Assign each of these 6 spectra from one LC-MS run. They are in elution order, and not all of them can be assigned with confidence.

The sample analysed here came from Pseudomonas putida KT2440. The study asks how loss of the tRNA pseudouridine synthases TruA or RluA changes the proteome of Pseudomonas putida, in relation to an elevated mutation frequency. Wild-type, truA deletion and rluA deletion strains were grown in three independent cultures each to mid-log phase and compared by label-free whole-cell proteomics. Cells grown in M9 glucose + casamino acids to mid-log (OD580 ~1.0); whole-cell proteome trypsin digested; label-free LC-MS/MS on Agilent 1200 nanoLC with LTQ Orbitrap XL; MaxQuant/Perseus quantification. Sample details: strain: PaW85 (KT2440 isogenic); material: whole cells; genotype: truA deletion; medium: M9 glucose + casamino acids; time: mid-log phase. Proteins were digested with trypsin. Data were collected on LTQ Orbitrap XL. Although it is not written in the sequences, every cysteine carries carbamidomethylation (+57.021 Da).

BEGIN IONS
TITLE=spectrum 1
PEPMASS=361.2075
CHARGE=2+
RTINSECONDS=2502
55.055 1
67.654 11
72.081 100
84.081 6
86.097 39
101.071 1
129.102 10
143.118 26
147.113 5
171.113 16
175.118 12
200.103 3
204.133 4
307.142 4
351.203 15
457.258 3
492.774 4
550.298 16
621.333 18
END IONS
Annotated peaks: 147.113 is y1 +K | 204.133 is y2 +G | 351.203 is y3 +F | 550.298 is y5 +AQ | 621.333 is y6 +A | 171.113 is b2 +VA | 129.102 is y1-H2O | 143.118 is a2 | 200.103 is int AQ | 72.081 is Imm-V | 84.081 is Imm-K-NH3 | 101.071 is Imm-Q
Likeliest peptide: VAAQFGK with an M+1 precursor
Confidence: high

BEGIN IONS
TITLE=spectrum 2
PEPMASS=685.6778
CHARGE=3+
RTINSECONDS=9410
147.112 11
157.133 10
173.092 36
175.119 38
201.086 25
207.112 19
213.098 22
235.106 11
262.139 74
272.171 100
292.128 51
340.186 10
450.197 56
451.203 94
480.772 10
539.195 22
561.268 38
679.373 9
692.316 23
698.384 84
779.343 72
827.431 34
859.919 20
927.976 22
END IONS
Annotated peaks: 175.119 is y1 +R | 272.171 is y2 +P | 698.384 is y6 | 827.431 is y14^2+ | 201.086 is b2 +EA | 173.092 is a2
Likeliest peptide: EAAEDDQGLLWKPLSEPR with an M+1 precursor
Confidence: fairly high

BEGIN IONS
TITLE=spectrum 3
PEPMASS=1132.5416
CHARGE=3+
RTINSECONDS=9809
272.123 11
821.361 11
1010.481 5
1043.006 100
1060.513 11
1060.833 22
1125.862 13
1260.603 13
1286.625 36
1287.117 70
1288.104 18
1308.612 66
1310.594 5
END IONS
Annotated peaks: 1010.481 is y8 | 1260.603 is y10 +HL | 1043.006 is y17^2+ | 1286.625 is y21^2+ | 272.123 is b3 +VDG | 821.361 is b8 | 1308.612 is b12 | 1125.862 is p-NH3^3+ | 1287.117 is y21^2+ 13C
Likeliest peptide: VDGVYTADPFKDPHAEKFDHLTYDEVLDR with an M+3 precursor
Confidence: low

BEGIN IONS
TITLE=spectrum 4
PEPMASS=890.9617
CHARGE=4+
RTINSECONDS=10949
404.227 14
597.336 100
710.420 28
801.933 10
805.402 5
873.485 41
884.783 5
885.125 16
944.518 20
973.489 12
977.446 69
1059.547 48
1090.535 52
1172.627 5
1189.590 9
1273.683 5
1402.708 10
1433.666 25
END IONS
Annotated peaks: 1059.547 is y10 | 1172.627 is y11 +L | 801.933 is y15^2+ | 1273.683 is y25^2+
Likeliest peptide: WTTAVLDPQMTGGLAVARSPEGFLVDANGALFPR with an M+3 precursor
Confidence: low

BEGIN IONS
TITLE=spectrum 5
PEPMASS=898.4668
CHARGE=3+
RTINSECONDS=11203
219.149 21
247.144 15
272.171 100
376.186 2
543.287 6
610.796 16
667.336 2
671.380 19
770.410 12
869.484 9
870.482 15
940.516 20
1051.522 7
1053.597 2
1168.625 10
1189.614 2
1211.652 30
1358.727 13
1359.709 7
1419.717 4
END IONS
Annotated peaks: 671.380 is y7 | 870.482 is y9 +AQ | 1211.652 is y12 +PLM | 1358.727 is y13 +F | 610.796 is b12^2+ | 667.336 is b13^2+ +I
Likeliest peptide: DAKAEDIVSPGHIFPLMAQPGGTLAR with an M+2 precursor
Confidence: low

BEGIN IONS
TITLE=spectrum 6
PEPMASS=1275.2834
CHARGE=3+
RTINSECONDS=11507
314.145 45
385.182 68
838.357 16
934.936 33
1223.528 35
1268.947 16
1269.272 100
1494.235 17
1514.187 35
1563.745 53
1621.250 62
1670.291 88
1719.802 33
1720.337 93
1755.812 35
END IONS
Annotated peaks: 838.357 is y6 | 1223.528 is y10 | 934.936 is y15^2+ | 1670.291 is y28^2+ | 1719.802 is y29^2+ +V | 314.145 is b3 +NAQ | 385.182 is b4 +A | 1268.947 is p-H2O^3+ | 1269.272 is p-NH3^3+
Likeliest peptide: NAQAVVDVASWQRPAVFDFLQEKGNVDEHEMHR with an M+1 precursor
Confidence: low
Next best: NAQAVVDVASWQ(deam)RPAVFDFLQEKGNVDEHEMHR - very low